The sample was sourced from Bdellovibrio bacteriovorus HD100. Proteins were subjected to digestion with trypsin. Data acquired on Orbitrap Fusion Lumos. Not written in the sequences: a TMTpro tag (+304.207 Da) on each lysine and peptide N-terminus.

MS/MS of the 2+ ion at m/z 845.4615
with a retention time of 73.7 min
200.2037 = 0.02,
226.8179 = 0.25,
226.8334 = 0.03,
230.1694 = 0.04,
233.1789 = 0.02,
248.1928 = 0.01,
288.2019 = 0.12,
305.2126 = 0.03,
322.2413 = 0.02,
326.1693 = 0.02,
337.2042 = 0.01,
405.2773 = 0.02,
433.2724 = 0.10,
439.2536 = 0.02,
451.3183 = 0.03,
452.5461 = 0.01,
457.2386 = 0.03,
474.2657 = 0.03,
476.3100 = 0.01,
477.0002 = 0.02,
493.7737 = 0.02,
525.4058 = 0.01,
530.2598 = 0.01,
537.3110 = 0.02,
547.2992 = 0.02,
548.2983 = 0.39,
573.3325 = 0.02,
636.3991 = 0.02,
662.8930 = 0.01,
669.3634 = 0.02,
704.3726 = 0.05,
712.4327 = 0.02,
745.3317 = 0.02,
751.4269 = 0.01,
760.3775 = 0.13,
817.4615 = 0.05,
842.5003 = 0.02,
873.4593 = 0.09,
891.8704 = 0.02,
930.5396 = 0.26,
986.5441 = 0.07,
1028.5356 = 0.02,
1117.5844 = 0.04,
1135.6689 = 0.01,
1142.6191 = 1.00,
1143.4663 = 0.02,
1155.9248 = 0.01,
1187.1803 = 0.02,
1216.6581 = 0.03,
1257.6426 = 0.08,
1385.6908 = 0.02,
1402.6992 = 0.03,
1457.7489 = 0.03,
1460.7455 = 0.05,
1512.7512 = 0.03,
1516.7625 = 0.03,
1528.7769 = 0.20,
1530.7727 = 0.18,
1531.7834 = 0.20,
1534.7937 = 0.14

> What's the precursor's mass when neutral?
With 1.00728 as the proton mass, (m/z − 1.00728) × 2 = 1688.908 Da.

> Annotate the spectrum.
288.20 -> y2 | 305.21 -> cleaved tag | 326.17 -> int. PDI | 405.28 -> a1 | 433.27 -> b1 | 439.25 -> int. PDII | 457.24 -> y4-NH3 | 474.27 -> y4 | 548.30 -> b2 | 573.33 -> y5 | 669.36 -> int. PDIIMV | 704.37 -> y6 | 760.38 -> b4 | 817.46 -> y7 | 873.46 -> b5 | 930.54 -> y8 | 986.54 -> b6 | 1028.54 -> y9-NH3 | 1117.58 -> b7 | 1142.62 -> y10 | 1216.66 -> b8 | 1257.64 -> y11 | 1385.69 -> b10-NH3

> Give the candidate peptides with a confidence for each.
QDPDIIMVGEIR (confidence 0.99)

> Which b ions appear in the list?
b1, b2, b4, b5, b6, b7 and b8.

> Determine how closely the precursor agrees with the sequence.
Error in ppm: -0.4 (calculated m/z 845.4619).

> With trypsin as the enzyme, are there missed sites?
Missed cleavages: none.

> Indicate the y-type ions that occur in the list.
y2, y4, y5, y6, y7, y8, y10 and y11.